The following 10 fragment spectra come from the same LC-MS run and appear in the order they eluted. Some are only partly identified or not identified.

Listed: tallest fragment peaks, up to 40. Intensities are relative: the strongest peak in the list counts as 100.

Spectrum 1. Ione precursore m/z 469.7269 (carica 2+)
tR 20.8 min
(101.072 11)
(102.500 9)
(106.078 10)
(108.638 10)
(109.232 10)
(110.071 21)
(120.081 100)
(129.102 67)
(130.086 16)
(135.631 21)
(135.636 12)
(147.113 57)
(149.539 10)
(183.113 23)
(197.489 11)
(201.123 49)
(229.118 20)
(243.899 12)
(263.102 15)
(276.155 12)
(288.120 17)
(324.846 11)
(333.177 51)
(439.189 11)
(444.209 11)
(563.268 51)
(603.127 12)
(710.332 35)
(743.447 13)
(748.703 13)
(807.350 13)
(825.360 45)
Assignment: LDFTEGEK
Match probability: 99%
Molecular formula: C41H63N9O16
Precursor error: -0.0 ppm
Share of listed intensity explained: 72%
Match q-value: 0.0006
Protein's organism: Mus musculus
Annotation:
F immonium 120.081
y1-H2O 129.102
y1-NH3 130.086
y1 147.113
a2 201.123
b2 229.118
internal DF 263.102
y2 276.155
internal TEG 288.120
y3 333.177
y4-H2O 444.209
y5 563.268
y6 710.332
y7-H2O 807.350
y7 825.360

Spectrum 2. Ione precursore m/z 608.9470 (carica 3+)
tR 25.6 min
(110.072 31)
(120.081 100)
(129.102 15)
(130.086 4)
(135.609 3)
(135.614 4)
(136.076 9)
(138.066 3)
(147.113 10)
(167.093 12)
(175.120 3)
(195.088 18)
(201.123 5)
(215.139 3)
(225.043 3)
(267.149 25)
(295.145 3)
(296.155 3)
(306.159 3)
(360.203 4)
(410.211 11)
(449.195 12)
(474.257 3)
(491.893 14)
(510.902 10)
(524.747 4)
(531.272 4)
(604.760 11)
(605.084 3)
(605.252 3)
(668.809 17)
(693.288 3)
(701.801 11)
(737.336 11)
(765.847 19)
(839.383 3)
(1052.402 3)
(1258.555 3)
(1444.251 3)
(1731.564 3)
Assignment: FFGHC[Carbamidomethyl]NDLDREMRK
Match probability: 99%
Molecular formula: C77H117N25O23S2
Precursor error: -0.2 ppm
Share of listed intensity explained: 72%
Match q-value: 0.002
Protein's organism: Mus musculus
Annotation:
H immonium 110.072
F immonium 120.081
y1-H2O 129.102
y1-NH3 130.086
y1 147.113
internal GH-CO 167.093
internal GH 195.088
a2 267.149
b2 295.145
y5(2+) 360.203
y7(2+) 474.257
y11(3+) 491.893
y12(3+) 510.902
y10(2+) 668.809
y11(2+) 737.336
y12(2+) 765.847
y13(2+) 839.383

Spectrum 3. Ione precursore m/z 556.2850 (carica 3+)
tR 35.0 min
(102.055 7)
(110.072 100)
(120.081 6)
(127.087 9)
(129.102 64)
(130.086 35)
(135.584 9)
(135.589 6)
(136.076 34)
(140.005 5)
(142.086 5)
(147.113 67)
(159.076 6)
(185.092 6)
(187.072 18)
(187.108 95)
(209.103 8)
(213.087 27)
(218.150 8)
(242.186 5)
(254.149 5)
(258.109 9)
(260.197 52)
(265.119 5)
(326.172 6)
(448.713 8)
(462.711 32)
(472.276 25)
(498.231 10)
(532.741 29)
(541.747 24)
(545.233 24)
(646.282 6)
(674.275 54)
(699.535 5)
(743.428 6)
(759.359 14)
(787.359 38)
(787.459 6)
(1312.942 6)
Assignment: EGRSDEIHASLPDLK
Match probability: 99%
Molecular formula: C70H115N21O26
Precursor error: +0.6 ppm
Share of listed intensity explained: 75%
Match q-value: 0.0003
Protein's organism: Mus musculus
Annotation:
a1 102.055
H immonium 110.072
y1-H2O 129.102
y1-NH3 130.086
y1 147.113
a2 159.076
internal PD-CO 185.092
b2 187.072
internal HA 209.103
internal PD 213.087
y2-H2O 242.186
y2 260.197
internal LPD 326.172
b8(2+) 462.711
y4 472.276
b9(2+) 498.231
b10-H2O(2+) 532.741
b10(2+) 541.747
b5 545.233
a6 646.282
b6 674.275
y7 743.428
a7 759.359
b7 787.359

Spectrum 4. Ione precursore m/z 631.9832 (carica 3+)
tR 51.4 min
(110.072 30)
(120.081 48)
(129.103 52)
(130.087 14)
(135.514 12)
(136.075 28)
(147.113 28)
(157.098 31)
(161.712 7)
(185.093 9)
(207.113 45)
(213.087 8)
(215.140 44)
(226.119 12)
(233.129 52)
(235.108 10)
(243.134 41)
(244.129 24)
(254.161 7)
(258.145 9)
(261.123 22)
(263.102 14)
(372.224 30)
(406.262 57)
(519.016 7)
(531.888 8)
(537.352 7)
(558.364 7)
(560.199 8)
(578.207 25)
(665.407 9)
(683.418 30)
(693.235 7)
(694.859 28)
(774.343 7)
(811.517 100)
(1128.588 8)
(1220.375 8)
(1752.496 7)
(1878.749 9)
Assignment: VGSFDPYSDDPRLGIQK
Match probability: 90%
Molecular formula: C84H128N22O28
Precursor error: +0.5 ppm
Share of listed intensity explained: 72%
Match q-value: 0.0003
Protein's organism: Mus musculus
Annotation:
F immonium 120.081
a2 129.103
y1-NH3 130.087
Y immonium 136.075
y1 147.113
b2 157.098
internal DP-CO 185.093
internal SF-CO 207.113
internal DP 213.087
b3-H2O 226.119
internal PY-CO 233.129
internal SF 235.108
b3 244.129
internal PR 254.161
y2-NH3 258.145
internal PY 261.123
internal FD 263.102
y7(2+) 406.262
internal PRLGI 537.352
y5 558.364
internal PYSDD 578.207
internal PRLGIQ 665.407
y12(2+) 694.859
y7 811.517
y10 1128.588

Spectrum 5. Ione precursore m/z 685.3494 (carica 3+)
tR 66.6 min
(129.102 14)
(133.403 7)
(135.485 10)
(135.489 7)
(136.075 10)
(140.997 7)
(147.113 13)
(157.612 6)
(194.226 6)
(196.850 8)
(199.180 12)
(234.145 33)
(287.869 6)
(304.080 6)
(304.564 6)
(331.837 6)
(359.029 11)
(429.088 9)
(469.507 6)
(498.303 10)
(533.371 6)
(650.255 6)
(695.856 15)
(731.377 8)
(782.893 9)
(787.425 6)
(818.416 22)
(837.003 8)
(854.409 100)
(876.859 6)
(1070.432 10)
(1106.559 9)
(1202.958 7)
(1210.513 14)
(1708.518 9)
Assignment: RIIDSARSAYQEAMDISK
Match probability: 90%
Molecular formula: C86H144N26O30S
Precursor error: +0.1 ppm
Share of listed intensity explained: 47%
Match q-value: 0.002
Protein's organism: Mus musculus
Annotation:
y1-H2O 129.102
Y immonium 136.075
y1 147.113
y2 234.145
b4 498.303
b12(2+) 695.856
b13(2+) 731.377
b15(2+) 854.409

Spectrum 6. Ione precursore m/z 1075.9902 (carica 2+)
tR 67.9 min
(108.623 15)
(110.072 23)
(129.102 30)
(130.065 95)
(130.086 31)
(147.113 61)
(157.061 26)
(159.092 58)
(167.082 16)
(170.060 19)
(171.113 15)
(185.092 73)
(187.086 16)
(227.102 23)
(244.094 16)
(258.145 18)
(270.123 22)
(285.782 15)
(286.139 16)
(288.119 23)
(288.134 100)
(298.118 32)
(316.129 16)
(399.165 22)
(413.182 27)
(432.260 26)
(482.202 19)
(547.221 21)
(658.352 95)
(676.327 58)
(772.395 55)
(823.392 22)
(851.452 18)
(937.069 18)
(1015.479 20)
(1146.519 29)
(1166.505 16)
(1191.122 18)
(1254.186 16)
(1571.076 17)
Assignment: EWTTTTGEVMNENPEWVK
Match probability: 90%
Molecular formula: C94H139N23O33S
Precursor error: +1.5 ppm
Share of listed intensity explained: 54%
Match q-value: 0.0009
Protein's organism: Mus musculus
Annotation:
y1-H2O 129.102
y1-NH3 130.086
y1 147.113
W immonium 159.092
internal PE 227.102
internal NE 244.094
internal GEV 286.139
internal TGE 288.119
a2 288.134
b2-H2O 298.118
b2 316.129
b3-H2O 399.165
internal PEW 413.182
y3 432.260
y5 658.352
y6 772.395
y8 1015.479
y9 1146.519

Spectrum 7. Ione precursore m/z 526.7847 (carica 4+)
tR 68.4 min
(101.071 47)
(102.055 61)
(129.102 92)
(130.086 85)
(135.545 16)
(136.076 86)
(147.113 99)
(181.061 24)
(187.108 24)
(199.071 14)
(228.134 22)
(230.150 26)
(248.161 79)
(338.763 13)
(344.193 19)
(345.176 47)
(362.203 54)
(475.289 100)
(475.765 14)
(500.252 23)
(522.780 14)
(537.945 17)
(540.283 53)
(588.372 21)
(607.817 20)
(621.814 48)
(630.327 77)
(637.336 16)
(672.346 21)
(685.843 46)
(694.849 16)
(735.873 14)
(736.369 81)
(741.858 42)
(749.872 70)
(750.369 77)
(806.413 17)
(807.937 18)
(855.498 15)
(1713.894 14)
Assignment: QDVARQLREYQELLNTK
Match probability: 90%
Molecular formula: C90H150N28O30
Precursor error: +1.2 ppm
Share of listed intensity explained: 75%
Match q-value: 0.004
Protein's organism: Mus musculus
Annotation:
a1 101.071
E immonium 102.055
y1-H2O 129.102
y1-NH3 130.086
Y immonium 136.076
y1 147.113
internal LN 228.134
y2-H2O 230.150
y2 248.161
y3-H2O 344.193
y3-NH3 345.176
y3 362.203
y4 475.289
b8-NH3(2+) 475.765
b9-NH3(2+) 540.283
y5 588.372
b10-NH3(2+) 621.814
b10(2+) 630.327
b11-NH3(2+) 685.843
b12-H2O(2+) 749.872
b12-NH3(2+) 750.369
b13-H2O(2+) 806.413

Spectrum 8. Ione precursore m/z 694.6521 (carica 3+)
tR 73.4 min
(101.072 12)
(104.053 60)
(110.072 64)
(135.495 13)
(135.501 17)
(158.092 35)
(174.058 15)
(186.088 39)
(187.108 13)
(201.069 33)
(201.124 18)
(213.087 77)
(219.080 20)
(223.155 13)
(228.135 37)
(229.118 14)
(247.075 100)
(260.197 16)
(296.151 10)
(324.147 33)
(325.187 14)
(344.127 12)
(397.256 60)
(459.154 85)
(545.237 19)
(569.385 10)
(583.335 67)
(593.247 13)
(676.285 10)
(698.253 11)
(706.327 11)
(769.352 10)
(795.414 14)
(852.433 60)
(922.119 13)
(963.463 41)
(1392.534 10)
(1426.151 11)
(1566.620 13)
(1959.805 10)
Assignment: MDINAPDMDVQGPDWHLK
Match probability: 90%
Molecular formula: C90H136N24O29S2
Precursor error: -0.1 ppm
Share of listed intensity explained: 80%
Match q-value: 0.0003
Protein's organism: Mus musculus
Annotation:
Q immonium 101.072
M immonium 104.053
H immonium 110.072
internal NA-CO 158.092
internal NA 186.088
internal DI-CO 201.124
internal PD 213.087
a2 219.080
internal IN 228.135
internal DI 229.118
b2 247.075
y2 260.197
internal WH-CO 296.151
internal WH 324.147
internal PDM 344.127
y3 397.256
internal PDMD 459.154
b5 545.237
y4 583.335
y13(2+) 769.352
y6 795.414
y7 852.433
y8-NH3 963.463

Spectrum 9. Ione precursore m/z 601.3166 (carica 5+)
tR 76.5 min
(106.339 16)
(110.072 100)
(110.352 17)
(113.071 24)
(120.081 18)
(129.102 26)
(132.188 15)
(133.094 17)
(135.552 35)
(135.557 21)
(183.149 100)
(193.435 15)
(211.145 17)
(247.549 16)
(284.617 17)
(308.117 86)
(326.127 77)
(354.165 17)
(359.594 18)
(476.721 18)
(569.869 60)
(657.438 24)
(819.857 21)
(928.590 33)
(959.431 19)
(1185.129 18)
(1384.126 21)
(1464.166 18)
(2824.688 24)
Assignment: GMHPNKEEHESFVDINPLTGIILRGAK
Match probability: 60%
Annotation:
H immonium 110.072
F immonium 120.081
y1-H2O 129.102
internal PL-CO 183.149
internal PL 211.145
b3-H2O 308.117
b3 326.127
y11(2+) 569.869
y6 657.438
y9 928.590

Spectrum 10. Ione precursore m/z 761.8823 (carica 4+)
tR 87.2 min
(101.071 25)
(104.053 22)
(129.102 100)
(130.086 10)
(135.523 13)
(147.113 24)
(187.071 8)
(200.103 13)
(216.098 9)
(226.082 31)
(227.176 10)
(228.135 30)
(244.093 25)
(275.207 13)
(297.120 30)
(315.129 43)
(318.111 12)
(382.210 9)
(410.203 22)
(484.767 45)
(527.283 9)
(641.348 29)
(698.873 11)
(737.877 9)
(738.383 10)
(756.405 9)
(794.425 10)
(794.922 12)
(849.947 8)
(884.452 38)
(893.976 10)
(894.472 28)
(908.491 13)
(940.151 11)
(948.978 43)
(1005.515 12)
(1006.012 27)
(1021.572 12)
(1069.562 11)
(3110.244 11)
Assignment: ENALVQMADASQAQLAMNHLSGQRLYGK
Match probability: 90%
Molecular formula: C128H210N40O42S2
Precursor error: +1.1 ppm
Share of listed intensity explained: 61%
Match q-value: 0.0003
Protein's organism: Mus musculus
Annotation:
Q immonium 101.071
M immonium 104.053
y1-H2O 129.102
y1-NH3 130.086
y1 147.113
internal AD 187.071
internal QA 200.103
a2 216.098
b2-H2O 226.082
internal VQ 228.135
b2 244.093
b3-H2O 297.120
b3 315.129
internal MAD 318.111
b4-H2O 410.203
b5 527.283
y13(2+) 737.877
y13(2+) 13C 738.383
y14(2+) 794.425
y14(2+) 13C 794.922
y15-NH3(2+) 849.947
y16(2+) 893.976
y8 908.491
y9 1021.572

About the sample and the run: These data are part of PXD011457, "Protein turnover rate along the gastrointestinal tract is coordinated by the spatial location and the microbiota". Species of origin: Mus musculus. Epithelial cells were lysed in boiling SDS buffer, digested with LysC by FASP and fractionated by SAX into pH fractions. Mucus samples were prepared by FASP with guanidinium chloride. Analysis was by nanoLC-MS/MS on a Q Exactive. Recorded for this sample: fraction: SAX fraction pH 3. Fragmentation by HCD.